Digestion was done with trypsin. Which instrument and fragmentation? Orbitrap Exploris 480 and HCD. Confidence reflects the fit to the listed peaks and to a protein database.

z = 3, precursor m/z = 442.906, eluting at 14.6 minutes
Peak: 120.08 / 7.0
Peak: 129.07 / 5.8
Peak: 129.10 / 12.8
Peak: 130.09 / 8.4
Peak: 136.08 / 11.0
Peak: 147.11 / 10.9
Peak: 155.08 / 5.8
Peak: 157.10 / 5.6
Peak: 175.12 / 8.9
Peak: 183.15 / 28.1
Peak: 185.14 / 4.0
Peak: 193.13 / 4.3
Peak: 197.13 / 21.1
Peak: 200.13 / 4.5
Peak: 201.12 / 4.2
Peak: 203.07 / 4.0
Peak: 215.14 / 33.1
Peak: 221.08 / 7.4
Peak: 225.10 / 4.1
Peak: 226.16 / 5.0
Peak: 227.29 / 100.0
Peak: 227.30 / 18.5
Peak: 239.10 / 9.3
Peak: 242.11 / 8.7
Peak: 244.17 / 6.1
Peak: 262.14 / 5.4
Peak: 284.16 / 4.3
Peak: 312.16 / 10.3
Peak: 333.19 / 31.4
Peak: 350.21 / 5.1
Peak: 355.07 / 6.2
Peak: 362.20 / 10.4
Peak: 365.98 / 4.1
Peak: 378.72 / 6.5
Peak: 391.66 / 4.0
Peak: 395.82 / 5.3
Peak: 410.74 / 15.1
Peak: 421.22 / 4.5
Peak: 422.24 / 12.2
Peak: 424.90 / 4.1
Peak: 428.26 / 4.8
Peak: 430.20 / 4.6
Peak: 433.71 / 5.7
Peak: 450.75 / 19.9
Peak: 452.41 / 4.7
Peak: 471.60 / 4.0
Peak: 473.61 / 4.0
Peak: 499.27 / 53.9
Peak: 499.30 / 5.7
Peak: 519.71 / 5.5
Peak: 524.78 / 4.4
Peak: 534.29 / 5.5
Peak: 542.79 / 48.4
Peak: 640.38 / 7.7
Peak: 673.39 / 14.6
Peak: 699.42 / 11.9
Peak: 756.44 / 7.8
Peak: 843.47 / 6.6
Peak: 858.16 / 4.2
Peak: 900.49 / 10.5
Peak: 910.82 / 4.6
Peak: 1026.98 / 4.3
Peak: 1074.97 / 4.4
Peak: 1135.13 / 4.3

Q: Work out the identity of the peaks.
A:
y1 +K: 147.11
y6: 699.42
y6++: 350.21
y7 +G: 756.44
y7++: 378.72
y8 +S: 843.47
y8++: 422.24
y9 +G: 900.49
y9++: 450.75
y10++ +P: 499.27
y10+++: 333.19
y11++ +S: 542.79
y11+++: 362.20
y1-H2O: 129.10
y1-NH3: 130.09
b3-H2O: 312.16
a2: 215.14
int SPG: 242.11

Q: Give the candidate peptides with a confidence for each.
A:
1. EISPGSGPGEIRK: 99%